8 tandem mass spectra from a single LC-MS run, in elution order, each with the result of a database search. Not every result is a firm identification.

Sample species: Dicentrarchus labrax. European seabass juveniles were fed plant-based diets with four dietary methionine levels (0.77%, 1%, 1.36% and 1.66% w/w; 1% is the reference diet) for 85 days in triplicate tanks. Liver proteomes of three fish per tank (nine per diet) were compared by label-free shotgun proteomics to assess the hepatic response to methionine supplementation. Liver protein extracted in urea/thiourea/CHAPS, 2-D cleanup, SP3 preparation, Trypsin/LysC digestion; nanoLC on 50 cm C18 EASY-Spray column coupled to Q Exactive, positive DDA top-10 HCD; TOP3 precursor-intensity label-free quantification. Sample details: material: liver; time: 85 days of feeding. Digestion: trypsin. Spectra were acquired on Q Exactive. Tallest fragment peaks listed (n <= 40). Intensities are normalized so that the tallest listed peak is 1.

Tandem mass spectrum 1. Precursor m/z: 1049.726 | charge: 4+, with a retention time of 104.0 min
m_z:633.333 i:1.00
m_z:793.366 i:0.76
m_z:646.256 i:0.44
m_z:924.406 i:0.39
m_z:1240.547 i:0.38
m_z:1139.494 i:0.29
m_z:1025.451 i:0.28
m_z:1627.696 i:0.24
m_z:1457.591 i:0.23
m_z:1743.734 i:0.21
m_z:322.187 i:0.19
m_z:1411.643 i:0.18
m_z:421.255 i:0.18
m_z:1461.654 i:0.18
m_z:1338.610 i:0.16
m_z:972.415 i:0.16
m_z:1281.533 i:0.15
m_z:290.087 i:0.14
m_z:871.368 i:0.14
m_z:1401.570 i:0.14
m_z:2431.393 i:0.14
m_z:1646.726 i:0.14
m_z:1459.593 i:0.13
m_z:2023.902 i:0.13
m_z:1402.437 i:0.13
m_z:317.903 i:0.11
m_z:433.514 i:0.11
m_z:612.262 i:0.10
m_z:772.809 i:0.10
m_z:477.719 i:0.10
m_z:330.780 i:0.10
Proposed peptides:
1. GSYHGGSPQTMGLTSNAAYKYPIAN(deam)GLGC(cam)TNTMC(cam)PDVFR as its M+1 isotope	highly likely
PTMs: deamidation on N25, carbamidomethylation on C29 and carbamidomethylation on C34
Formula: C179H272N50O59S4
Theoretical neutral mass: 4193.8704 Da
Taxon: Dicentrarchus labrax
Identified fragments: [(322.187, "y2"), (421.255, "y3"), (633.333, "y5"), (793.366, "y6"), (924.406, "y7"), (1025.451, "y8"), (1139.494, "y9"), (1240.547, "y10"), (1457.591, "y12"), (1627.696, "y14"), (2023.902, "y18"), (646.256, "b7"), (871.368, "b9"), (972.415, "b10"), (1461.654, "b15"), (1646.726, "b17"), (612.262, "y10-17(2+)")]

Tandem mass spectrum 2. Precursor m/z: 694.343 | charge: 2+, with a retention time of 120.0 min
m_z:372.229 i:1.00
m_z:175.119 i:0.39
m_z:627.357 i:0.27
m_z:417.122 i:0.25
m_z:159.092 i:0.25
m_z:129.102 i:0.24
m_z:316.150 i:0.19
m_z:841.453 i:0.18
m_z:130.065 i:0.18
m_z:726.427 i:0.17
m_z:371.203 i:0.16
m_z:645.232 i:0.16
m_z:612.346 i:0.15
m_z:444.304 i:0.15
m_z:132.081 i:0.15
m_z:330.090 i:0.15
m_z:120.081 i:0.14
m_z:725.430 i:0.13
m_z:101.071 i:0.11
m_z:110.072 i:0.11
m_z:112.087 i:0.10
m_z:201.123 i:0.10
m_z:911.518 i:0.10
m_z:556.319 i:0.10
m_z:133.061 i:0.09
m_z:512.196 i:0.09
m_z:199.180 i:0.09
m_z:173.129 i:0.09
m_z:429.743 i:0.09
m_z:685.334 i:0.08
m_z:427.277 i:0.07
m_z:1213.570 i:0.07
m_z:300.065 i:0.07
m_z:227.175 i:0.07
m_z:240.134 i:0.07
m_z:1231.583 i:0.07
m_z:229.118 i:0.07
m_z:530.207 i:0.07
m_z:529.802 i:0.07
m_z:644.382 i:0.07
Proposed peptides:
1. C(pyrocam)WSLDVAELRR	more likely than not
Identified fragments: [(175.119, "y1"), (444.304, "y3"), (644.382, "y5"), (372.229, "y6(2+)"), (429.743, "y7(2+)"), (529.802, "y9(2+)"), (330.090, "b2"), (417.122, "b3"), (530.207, "b4"), (645.232, "b5"), (1213.570, "b10"), (427.277, "y3-17"), (556.319, "y4-17"), (627.357, "y5-17"), (726.427, "y6-17"), (841.453, "y7-17"), (512.196, "b4-18"), (685.334, "parent-18(2+)"), (173.129, "internal SL-28"), (201.123, "internal SL"), (229.118, "internal LD"), (316.150, "internal SLD"), (112.087, "imm. R-17"), (159.092, "imm. W")]

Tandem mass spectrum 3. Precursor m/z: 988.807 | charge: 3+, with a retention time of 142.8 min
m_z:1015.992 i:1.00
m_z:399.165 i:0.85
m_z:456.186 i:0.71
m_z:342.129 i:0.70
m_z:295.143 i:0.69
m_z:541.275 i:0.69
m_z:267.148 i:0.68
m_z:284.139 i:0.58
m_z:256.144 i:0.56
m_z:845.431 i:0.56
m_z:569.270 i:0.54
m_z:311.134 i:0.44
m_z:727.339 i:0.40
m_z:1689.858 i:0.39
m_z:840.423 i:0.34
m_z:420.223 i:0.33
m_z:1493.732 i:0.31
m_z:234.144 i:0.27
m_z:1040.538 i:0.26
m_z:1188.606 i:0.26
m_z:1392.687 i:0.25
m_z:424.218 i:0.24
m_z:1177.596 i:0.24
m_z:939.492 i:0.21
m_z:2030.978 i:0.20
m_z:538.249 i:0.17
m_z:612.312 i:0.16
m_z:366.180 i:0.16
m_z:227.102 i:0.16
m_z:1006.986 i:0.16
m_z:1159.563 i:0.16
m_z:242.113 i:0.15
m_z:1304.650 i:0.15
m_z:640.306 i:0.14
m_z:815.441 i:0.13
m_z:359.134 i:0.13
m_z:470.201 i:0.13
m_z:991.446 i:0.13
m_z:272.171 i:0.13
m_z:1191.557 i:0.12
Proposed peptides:
1. FFAPWN(deam)GIPEDPVTGSAHTVLGSYWSK	highly likely
PTMs: deamidation on N6
Formula: C140H194N32O40
Theoretical neutral mass: 2963.4130 Da
Taxon: Dicentrarchus labrax
Identified fragments: [(234.144, "y2"), (420.223, "y3"), (727.339, "y6"), (840.423, "y7"), (939.492, "y8"), (1040.538, "y9"), (1177.596, "y10"), (1392.687, "y13"), (1493.732, "y14"), (1689.858, "y16"), (845.431, "y16(2+)"), (2030.978, "y19"), (1015.992, "y19(2+)"), (295.143, "b2"), (366.180, "b3"), (1006.986, "y19-18(2+)"), (267.148, "a2"), (227.102, "internal PE"), (256.144, "internal PW-28"), (284.139, "internal PW"), (342.129, "internal PED"), (359.134, "internal WN(deam)G"), (399.165, "internal PWN(deam)"), (456.186, "internal PWN(deam)G"), (470.201, "internal APWN(deam)"), (538.249, "internal PEDPV"), (569.270, "internal PWN(deam)GI")]

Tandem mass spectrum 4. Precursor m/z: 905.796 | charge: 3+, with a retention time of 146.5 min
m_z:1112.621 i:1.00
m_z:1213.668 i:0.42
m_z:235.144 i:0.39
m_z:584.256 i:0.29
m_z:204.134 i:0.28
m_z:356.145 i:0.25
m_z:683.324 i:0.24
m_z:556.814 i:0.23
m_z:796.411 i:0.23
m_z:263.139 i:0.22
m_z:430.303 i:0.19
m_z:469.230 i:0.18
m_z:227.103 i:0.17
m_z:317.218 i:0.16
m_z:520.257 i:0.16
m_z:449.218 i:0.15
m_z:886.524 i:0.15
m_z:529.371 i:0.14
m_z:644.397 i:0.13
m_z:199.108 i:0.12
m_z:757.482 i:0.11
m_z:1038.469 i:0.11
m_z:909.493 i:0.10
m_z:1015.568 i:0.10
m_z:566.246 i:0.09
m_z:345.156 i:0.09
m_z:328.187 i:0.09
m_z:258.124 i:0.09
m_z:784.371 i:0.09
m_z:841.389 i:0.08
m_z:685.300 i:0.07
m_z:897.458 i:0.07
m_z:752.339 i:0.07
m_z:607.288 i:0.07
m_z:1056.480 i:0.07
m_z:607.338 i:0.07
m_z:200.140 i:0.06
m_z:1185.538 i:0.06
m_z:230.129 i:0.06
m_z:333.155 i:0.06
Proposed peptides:
1. YVWASYAGGTFANITPEEIDVLIGK as its M+1 isotope	almost certain
PTMs: none
Formula: C127H188N28O38
Theoretical neutral mass: 2713.3639 Da
Taxon: Dicentrarchus labrax
Identified fragments: [(204.134, "y2"), (317.218, "y3"), (430.303, "y4"), (529.371, "y5"), (644.397, "y6"), (757.482, "y7"), (886.524, "y8"), (1015.568, "y9"), (1112.621, "y10"), (556.814, "y10(2+)"), (1213.668, "y11"), (607.338, "y11(2+)"), (263.139, "b2"), (449.218, "b3"), (520.257, "b4"), (607.288, "b5"), (841.389, "b7"), (1056.480, "b10"), (752.339, "b6-18"), (1038.469, "b10-18"), (1185.538, "b11-18"), (235.144, "a2"), (199.108, "internal TP"), (227.103, "internal PE"), (230.129, "internal WA-28"), (258.124, "internal WA"), (328.187, "internal IDV"), (333.155, "internal FAN"), (345.156, "internal WAS"), (356.145, "internal PEE"), (469.230, "internal PEEI"), (584.256, "internal PEEID"), (683.324, "internal PEEIDV")]

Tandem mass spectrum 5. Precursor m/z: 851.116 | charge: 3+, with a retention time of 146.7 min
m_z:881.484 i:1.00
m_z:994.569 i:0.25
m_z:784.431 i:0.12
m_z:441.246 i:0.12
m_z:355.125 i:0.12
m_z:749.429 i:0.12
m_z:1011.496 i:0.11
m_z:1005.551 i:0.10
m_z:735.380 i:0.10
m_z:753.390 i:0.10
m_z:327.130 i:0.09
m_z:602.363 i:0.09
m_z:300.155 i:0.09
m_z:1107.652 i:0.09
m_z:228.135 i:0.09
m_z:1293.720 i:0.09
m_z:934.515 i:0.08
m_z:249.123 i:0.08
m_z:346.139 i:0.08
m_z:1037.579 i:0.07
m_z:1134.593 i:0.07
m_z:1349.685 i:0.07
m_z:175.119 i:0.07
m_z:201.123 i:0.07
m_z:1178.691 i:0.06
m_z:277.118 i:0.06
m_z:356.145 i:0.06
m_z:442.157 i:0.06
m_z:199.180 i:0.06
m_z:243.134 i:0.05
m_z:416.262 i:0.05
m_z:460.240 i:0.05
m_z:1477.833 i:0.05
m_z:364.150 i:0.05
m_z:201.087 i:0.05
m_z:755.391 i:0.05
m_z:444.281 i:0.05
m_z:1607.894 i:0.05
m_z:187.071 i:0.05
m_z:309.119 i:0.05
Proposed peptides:
1. EGNASGTTLLEALDAILPPARPTDK as its M+1 isotope	highly likely
PTMs: none
Formula: C110H184N30O39
Theoretical neutral mass: 2549.3337 Da
Identified fragments: [(460.240, "y4"), (784.431, "y7"), (881.484, "y8"), (441.246, "y8(2+)"), (994.569, "y9"), (1107.652, "y10"), (1178.691, "y11"), (1293.720, "y12"), (1477.833, "y14"), (187.071, "b2"), (1037.579, "y20-18(2+)"), (355.125, "b4-17"), (442.157, "b5-17"), (201.087, "internal EA"), (243.134, "internal LE"), (300.155, "internal ALD")]

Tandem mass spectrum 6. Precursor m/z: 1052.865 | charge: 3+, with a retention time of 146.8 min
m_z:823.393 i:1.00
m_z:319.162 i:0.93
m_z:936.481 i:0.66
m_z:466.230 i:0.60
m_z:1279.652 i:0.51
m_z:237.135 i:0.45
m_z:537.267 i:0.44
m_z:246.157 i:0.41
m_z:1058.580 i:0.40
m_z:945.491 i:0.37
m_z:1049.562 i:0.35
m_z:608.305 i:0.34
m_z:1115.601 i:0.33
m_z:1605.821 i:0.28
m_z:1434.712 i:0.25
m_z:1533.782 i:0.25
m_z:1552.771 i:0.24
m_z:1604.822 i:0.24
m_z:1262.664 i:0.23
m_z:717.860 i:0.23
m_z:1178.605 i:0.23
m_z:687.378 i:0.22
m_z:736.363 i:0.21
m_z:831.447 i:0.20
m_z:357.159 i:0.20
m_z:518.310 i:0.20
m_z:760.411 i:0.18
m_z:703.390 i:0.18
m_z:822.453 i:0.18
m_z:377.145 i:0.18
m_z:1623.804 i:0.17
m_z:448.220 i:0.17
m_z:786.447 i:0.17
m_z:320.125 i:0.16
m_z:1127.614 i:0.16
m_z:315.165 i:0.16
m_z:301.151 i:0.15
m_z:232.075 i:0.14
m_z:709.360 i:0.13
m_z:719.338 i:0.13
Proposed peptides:
1. VHPLAGQGANLGFGDVAC(cam)LTELLSQAAFN(deam)GK	highly likely
PTMs: carbamidomethylation on C18 and deamidation on N29
Formula: C139H218N38O44S
Theoretical neutral mass: 3155.5710 Da
Taxon: Dicentrarchus labrax
Identified fragments: [(319.162, "y3"), (466.230, "y4"), (537.267, "y5"), (608.305, "y6"), (736.363, "y7"), (823.393, "y8"), (936.481, "y9"), (1049.562, "y10"), (1178.605, "y11"), (1279.652, "y12"), (1552.771, "y14"), (1623.804, "y15"), (237.135, "b2"), (518.310, "b5"), (703.390, "b7"), (760.411, "b8"), (831.447, "b9"), (945.491, "b10"), (1058.580, "b11"), (1115.601, "b12"), (1262.664, "b13"), (1434.712, "b15"), (717.860, "b15(2+)"), (1533.782, "b16"), (1604.822, "b17"), (301.151, "y3-18"), (448.220, "y4-18"), (719.338, "y7-17"), (232.075, "internal AC(cam)"), (320.125, "internal FGD"), (377.145, "internal GFGD"), (1605.821, "b17+i")]

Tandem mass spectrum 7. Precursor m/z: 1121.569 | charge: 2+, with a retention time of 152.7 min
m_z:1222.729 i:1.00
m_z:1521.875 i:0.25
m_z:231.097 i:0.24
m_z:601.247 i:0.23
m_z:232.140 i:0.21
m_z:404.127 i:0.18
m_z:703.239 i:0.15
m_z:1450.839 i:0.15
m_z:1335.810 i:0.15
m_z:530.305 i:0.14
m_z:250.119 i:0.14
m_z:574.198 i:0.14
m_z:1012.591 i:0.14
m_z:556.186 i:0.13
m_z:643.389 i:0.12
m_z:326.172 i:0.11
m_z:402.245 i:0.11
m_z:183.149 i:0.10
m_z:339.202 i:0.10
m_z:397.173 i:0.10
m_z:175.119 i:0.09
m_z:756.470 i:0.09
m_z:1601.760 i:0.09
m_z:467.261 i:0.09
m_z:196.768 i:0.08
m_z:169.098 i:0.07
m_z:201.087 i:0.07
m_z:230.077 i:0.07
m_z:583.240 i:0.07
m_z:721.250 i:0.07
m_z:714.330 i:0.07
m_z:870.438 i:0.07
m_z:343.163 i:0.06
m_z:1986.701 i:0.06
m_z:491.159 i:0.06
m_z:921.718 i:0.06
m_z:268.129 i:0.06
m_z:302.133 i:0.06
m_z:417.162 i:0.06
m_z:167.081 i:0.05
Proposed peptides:
1. C(pyrocam)YPSTEADLPLQQLIQGLGR	about even
Identified fragments: [(175.119, "y1"), (232.140, "y2"), (402.245, "y4"), (530.305, "y5"), (643.389, "y6"), (756.470, "y7"), (1012.591, "y9"), (1222.729, "y11"), (1335.810, "y12"), (1450.839, "y13"), (1521.875, "y14"), (404.127, "b3"), (491.159, "b4"), (721.250, "b6"), (574.198, "b5-18"), (703.239, "b6-18"), (201.087, "internal EA"), (231.097, "internal TE"), (302.133, "internal TEA"), (326.172, "internal DLP"), (339.202, "internal PLQ"), (417.162, "internal TEAD"), (467.261, "internal PLQQ"), (601.247, "internal PSTEAD")]

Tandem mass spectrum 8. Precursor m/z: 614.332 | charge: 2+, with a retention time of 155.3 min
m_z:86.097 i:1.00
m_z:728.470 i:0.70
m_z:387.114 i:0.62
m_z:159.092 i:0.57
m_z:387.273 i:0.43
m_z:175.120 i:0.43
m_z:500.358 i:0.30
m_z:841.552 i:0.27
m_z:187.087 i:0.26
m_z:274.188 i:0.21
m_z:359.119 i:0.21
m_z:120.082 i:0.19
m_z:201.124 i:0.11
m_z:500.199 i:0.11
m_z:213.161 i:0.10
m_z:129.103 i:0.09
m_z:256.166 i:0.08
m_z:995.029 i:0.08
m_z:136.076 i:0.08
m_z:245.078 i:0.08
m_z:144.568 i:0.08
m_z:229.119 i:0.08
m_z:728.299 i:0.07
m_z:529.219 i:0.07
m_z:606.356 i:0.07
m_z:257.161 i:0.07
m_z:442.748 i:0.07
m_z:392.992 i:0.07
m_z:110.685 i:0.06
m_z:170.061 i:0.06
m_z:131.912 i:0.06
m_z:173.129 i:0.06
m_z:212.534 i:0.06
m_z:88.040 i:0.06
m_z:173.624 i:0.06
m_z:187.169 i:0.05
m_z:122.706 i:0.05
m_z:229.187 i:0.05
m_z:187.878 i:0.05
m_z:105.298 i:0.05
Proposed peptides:
1. C(pyrocam)GWLDLILVR	more likely than not
Identified fragments: [(175.120, "y1"), (274.188, "y2"), (387.273, "y3"), (500.358, "y4"), (728.470, "y6"), (841.552, "y7"), (387.114, "b3"), (500.199, "b4"), (257.161, "y2-17"), (359.119, "a3"), (201.124, "internal LD-28"), (213.161, "internal LV"), (229.119, "internal LD"), (86.097, "imm. L/I"), (88.040, "imm. D"), (159.092, "imm. W")]